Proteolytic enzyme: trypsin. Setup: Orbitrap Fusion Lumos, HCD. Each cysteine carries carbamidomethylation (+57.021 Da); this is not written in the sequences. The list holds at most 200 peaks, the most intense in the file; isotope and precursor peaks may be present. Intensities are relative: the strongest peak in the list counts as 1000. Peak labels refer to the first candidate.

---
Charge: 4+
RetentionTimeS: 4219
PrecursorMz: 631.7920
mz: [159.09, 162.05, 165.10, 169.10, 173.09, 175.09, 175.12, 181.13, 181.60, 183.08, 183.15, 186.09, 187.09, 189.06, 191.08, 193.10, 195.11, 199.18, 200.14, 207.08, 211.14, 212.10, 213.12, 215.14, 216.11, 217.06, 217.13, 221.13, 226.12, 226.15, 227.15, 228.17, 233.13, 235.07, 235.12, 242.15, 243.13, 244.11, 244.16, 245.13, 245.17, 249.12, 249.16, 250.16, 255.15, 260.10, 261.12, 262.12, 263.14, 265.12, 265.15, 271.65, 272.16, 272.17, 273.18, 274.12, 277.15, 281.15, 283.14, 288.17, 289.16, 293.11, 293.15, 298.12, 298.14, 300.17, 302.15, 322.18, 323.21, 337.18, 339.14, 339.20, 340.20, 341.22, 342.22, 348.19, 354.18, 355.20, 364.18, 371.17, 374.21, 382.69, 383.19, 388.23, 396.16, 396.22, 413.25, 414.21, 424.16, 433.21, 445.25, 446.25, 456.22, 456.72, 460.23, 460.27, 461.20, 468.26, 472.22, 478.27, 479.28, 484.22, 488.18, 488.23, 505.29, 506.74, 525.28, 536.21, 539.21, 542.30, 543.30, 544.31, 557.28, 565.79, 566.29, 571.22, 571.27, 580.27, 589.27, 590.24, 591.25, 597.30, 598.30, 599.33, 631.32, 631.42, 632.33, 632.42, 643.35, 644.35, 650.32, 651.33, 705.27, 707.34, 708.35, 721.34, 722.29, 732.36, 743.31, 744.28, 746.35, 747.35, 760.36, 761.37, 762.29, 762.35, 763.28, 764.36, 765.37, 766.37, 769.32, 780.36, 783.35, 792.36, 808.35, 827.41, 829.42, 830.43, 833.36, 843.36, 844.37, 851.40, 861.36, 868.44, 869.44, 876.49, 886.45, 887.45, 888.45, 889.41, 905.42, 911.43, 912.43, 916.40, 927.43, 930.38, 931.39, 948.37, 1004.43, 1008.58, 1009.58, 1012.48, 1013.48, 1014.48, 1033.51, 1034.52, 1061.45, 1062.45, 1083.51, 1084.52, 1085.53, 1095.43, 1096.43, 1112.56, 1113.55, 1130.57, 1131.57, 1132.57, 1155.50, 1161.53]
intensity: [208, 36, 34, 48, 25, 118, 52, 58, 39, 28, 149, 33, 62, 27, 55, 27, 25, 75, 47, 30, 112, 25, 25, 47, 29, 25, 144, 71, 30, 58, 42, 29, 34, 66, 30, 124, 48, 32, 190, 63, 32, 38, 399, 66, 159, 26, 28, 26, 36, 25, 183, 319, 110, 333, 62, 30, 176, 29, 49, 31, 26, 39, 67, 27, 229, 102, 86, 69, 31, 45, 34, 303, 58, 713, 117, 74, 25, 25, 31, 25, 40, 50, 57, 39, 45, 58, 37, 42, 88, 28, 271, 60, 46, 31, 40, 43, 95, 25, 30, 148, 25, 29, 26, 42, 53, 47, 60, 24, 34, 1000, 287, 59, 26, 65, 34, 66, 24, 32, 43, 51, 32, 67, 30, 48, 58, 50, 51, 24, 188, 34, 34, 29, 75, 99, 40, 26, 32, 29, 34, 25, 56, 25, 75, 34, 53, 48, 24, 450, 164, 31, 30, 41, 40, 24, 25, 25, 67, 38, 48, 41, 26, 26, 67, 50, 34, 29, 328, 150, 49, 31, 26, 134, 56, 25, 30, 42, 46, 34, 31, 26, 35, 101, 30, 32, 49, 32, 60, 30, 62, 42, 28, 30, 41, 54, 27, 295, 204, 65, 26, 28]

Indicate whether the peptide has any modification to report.
Yes, it bears oxidation on M12.

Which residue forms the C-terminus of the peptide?
Arginine, written R.

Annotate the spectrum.
y1 (175.12), y2 (289.16), y3 (388.23), y4 (445.25), y5 (542.30), y5++ (271.65), y6 (643.35), y6++ (322.18), y7 (829.42), y8 (886.45), y9 (1033.51), y10 (1130.57), y10++ (565.79), b2 (300.17), b4 (468.26), b5 (597.30), b6 (760.36), b7 (889.41), b8 (1004.43), b9 (1061.45), y5-NH3 (525.28), y5-NH3++ (263.14), y8-H2O (868.44), y10-H2O (1112.56), a2 (272.17), a6 (732.36), PAE internal (298.14), PFG internal (302.15), TPGV internal (355.20), PAEY internal (461.20), PFGW internal (488.23), PFGWT internal (589.27), PAEYE internal (590.24), PAEYED internal (705.27), imm W (159.09), y5++ iso1 (272.16), a2 iso1 (273.18), y4 iso1 (446.25), y5 iso1 (543.30), y5 iso2 (544.31), y10++ iso1 (566.29), PAEYE internal iso1 (591.25), b5 iso1 (598.30), y6 iso1 (644.35), b6 iso1 (761.37), y7 iso1 (830.43), y8-H2O iso1 (869.44), y8 iso1 (887.45), y8 iso2 (888.45), y9 iso1 (1034.52), b9 iso1 (1062.45), y10-H2O iso1 (1113.55), y10 iso1 (1131.57), y10 iso2 (1132.57)

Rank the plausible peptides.
WLPAEYEDGVSM(+15.99)PFGWTPGVNR (99%)